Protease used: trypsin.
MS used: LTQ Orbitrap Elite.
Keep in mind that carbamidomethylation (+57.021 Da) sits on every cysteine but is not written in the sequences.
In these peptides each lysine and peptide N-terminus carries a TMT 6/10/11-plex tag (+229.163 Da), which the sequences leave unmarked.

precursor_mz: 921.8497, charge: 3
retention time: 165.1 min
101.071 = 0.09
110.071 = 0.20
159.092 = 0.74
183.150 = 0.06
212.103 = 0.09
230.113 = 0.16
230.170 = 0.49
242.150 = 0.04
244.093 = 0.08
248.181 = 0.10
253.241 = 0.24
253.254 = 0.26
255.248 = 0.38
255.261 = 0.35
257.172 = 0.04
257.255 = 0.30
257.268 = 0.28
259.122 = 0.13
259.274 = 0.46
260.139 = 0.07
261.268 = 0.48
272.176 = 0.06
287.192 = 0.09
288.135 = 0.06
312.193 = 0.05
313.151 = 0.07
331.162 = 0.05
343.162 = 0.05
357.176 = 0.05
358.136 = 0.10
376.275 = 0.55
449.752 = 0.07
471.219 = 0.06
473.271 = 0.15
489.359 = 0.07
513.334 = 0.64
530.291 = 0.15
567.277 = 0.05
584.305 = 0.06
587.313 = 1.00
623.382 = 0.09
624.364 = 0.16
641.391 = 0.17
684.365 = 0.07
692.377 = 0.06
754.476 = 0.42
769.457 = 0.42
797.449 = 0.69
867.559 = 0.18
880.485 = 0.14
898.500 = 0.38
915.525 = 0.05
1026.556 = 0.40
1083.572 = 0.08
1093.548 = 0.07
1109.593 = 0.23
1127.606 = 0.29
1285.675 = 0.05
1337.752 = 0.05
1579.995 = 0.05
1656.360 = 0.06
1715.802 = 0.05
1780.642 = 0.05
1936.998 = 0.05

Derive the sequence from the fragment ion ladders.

The precursor's neutral mass is 2762.527 Da, given m/z 921.8497 and charge 3+.

In the y series, reading runs from the C-terminus and begins at water plus a proton (19.018):
y1 376.275: +357.257 = K(+229.16)
y2 513.334: +137.059 = H
y3 641.391: +128.057 = Q
y4 754.476: +113.085 = L/I
y5 867.559: +113.083 = L/I
Last y -> MH+ (whole peptide): 1895.98 = residues left unassigned

The b ladder begins at 1.007 (a proton) and is read from the N-terminus:
b1 287.192: +286.185 = G with the terminal +229.16
b2 473.271: +186.079 = W
b3 530.291: +57.020 = G
b4 587.313: +57.022 = G
b5 684.365: +97.052 = P
b6 797.449: +113.084 = L/I
b7 898.500: +101.051 = T
b8 1026.556: +128.056 = Q
b9 1127.606: +101.050 = T

From b 1127.606, y 867.559 and the neutral mass: 769.38 = residues left unassigned

That gives GWGGPLTQT{769.38}LLQHK; these steps do not settle the rest. Each L may be isoleucine.

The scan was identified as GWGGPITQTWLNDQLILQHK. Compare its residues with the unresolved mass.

The gap of 769.38 is WLNDQL, calculated 769.376.
The whole peptide comes to 2762.527 Da, against 2762.527 measured.

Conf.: 99%
Assignments:
ion	m/z
y1	376.275
y2	513.334
y2^2	257.172
y3	641.391
y4	754.476
y5	867.559
b1	287.192
b2	473.271
b3	530.291
b4	587.313
b5	684.365
b6	797.449
b7	898.500
b8	1026.556
b9	1127.606
y3-H2O	623.382
y3-NH3	624.364
b7-H2O	880.485
b9-H2O	1109.593
a6	769.457
int(GGP)	212.103
int(TQ)	230.113
int(QL)	242.150
int(DQ)	244.093
int(TW-CO)	260.139
int(TW)	288.135
int(PIT)	312.193
int(TQT-H2O)	313.151
int(TQT)	331.162
int(LND)	343.162
int(DQL)	357.176
int(NDQ)	358.136
int(LNDQ)	471.219
imm. Q	101.071
imm. H	110.071
imm. W	159.092
intact tag	230.170